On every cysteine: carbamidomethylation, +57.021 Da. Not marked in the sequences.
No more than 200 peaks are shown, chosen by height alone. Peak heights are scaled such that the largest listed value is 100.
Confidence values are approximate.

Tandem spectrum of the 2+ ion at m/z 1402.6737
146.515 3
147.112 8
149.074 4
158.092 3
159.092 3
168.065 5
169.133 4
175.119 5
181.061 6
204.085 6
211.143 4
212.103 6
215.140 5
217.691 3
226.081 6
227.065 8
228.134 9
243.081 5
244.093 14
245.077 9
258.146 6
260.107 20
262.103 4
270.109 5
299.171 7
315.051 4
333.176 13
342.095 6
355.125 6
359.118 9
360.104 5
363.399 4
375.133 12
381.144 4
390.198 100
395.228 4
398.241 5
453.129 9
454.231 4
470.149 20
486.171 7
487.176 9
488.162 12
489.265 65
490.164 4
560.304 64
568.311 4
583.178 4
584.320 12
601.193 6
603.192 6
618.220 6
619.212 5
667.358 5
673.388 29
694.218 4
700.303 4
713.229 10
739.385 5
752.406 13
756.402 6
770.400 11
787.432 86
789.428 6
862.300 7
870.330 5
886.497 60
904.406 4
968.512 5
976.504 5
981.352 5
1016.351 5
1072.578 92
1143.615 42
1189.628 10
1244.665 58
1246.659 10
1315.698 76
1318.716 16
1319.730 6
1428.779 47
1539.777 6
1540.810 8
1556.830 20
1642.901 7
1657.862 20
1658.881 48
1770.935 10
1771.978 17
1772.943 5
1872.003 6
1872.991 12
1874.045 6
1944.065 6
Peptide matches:
- MQDQDEDATLTQLATAWVNLAVGGEK, 0.99
Mods: none; Molecular formula: C119H190N32O44S; Intensity explained: 70%; Bond coverage: 18 of 25; Precursor neutral mass: 2803.333 Da; Residues the ladder does not order: M1-Q2, Q4-D5, E6-A8, T9-T11, G24-E25
Marked peaks: 147.11 (y1+), 159.09 (immonium W), 215.14 (internal TL), 227.07 (internal DE-H2O), 228.13 (internal NL), 243.08 (b2-NH3+), 244.09 (internal QD), 245.08 (internal DE), 258.15 (y2-H2O+), 260.11 (b2+), 299.17 (internal NLA), 333.18 (y3+), 342.10 (internal DED-H2O), 359.12 (internal DQD), 360.10 (internal DED), 375.13 (b3+), 390.20 (y4+), 398.24 (internal VNLA), 486.17 (b4-NH3+), 487.18 (internal QDQD), 488.16 (internal DQDE), 489.27 (y5+), 560.30 (y6+), 601.19 (b5-NH3+), 618.22 (b5+), 673.39 (y7+), 770.40 (y8-NH3+), 787.43 (y8+), 886.50 (y9+), 1016.35 (b9-H2O+), 1072.58 (y10+), 1143.62 (y11+), 1244.67 (y12+), 1315.70 (y13+), 1428.78 (y14+), 1556.83 (y15+), 1872.00 (y18+), 1872.99 (y18+ iso1)

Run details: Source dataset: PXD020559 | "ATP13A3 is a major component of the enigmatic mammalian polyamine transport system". Sample origin: Cricetulus griseus. Sample details: strain: CHO cells; material: cells; extract: membrane fraction. The proteins underwent trypsin digestion. For these measurements the instrument was Q Exactive HF. Peaks come from MaxQuant's processed lists, in which most multiply charged fragments are given as 1+.